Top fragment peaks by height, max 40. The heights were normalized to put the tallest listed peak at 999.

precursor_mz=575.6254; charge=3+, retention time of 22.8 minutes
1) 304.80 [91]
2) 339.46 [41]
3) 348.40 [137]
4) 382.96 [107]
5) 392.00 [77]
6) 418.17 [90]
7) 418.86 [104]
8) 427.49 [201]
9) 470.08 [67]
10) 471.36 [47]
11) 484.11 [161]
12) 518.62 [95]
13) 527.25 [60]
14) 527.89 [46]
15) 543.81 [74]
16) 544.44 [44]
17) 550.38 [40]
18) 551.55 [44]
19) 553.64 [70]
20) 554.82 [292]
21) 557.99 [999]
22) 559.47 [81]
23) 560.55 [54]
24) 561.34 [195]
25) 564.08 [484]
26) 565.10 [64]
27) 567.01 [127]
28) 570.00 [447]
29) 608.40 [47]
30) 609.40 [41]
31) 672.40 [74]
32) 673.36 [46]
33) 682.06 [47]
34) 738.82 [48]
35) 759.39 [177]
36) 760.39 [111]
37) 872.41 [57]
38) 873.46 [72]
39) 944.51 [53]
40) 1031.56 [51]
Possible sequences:
- (+229.16)-IQHSSALSSC(+57.02)YSR: very strong, 99%
Mods: a TMT 6/10/11-plex tag on the N-terminus and carbamidomethylation on C10
Elemental formula: C69[13C]4H118N21[15N]O24S
Error: +1.7 ppm
Intensity explained: 37%
Bond coverage: 6 of 12
Neutral mass: 1723.854 Da
Residues the ladder does not order: I1-Q2, S5-A6, S9-R13
Assigned peaks: b3^2 = 304.80 | b4^2 = 348.40 | b5-18^2 = 382.96 | b6-18^2 = 418.17 | b6^2 = 427.49 | b2 = 471.36 | b7^2 = 484.11 | b8^2 = 527.25 | y10-18^2 = 550.38 | y10^2 = 559.47 | p-18^3 = 570.00 | b3 = 608.40 | y5 = 672.40 | y6 = 759.39 | y6 M+1 = 760.39 | y7 = 872.41

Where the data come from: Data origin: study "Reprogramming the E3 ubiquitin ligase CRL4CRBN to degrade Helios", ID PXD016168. Sample: Homo sapiens. Experimental condition: run type: fraction series; strain: Jurkat; material: cells; health: T-cell acute lymphoblastic leukemia cell line; time: 4 hours; tmt channels: vehicle (DMSO) x3, ALV1 1 µM, ALV2 1 µM; fraction: 11. Protease for the digest: trypsin. MS/MS on Orbitrap Fusion Lumos, fragmentation by CID. Fragments were measured at unit resolution, so match them within 0.5 m/z.